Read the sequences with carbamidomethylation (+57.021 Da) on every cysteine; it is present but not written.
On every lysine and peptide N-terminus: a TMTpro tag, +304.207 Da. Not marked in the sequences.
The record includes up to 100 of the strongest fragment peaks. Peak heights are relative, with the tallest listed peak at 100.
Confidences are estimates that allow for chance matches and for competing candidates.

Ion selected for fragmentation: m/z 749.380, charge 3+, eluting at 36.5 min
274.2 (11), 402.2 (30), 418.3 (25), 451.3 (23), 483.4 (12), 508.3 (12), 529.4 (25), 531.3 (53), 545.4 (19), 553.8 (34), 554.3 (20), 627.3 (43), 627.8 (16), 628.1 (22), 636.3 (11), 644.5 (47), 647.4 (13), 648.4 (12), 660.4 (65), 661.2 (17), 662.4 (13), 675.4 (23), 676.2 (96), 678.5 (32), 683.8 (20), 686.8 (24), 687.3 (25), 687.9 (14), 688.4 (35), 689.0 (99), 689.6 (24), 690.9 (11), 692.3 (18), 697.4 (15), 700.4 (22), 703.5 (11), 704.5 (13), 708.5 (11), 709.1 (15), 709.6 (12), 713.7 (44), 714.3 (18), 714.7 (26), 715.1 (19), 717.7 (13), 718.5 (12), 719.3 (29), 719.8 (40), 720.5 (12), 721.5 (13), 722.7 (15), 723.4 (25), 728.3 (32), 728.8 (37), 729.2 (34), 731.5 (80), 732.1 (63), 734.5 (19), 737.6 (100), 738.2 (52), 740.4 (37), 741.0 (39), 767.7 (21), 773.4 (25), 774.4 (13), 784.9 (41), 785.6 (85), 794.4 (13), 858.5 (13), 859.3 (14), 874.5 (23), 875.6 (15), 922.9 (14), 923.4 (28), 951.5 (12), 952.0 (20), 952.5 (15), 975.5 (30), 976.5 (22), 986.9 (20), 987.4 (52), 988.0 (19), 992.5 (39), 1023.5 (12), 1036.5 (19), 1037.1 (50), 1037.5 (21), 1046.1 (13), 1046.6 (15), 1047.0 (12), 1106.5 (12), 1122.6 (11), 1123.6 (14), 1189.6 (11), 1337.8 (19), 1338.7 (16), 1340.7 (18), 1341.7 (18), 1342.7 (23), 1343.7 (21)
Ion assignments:
y2 +VR 274.2
y4 +GA 402.2
y5 +E 531.3
y6 +E 660.4
y7 +L 773.4
y8 +T 874.5
y9 +T 975.5
y10 +F 1122.6
b5 688.4
b8 +SFT 1023.5
b10++ +TF 636.3
b11++ +T 686.8
b12++ +T 737.6
b14++ +LE 858.5
b15++ +E 922.9
b16++ +G 951.5
b17++ +A 987.4
b18++ +V 1036.5
b9-H2O++ 553.8
b13-H2O++ 784.9
y6 M+1 661.2
y7 M+1 774.4
y8 M+1 875.6
y9 M+1 976.5
ID: GPDGGSFTTFTTLEEGAVR
Probability correct: 90%
Molecular formula: C92[13C]7H153N23[15N]2O34
Explained intensity: 26%
Protein: Secreted protein (KY5_7565, A0A291QM91)
Protein positions: 188-206
Organism: Streptomyces formicae
Observed mass: 2245.118 Da

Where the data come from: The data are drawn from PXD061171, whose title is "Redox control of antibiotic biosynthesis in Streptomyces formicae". The sample was prepared from Streptomyces formicae. The sample: material: whole-cell biomass; medium: SFM agar; time: 5 days growth. Digest: trypsin. Spectra were recorded on Orbitrap Eclipse using CID fragmentation. Expect fragment mass errors of up to 0.5 m/z.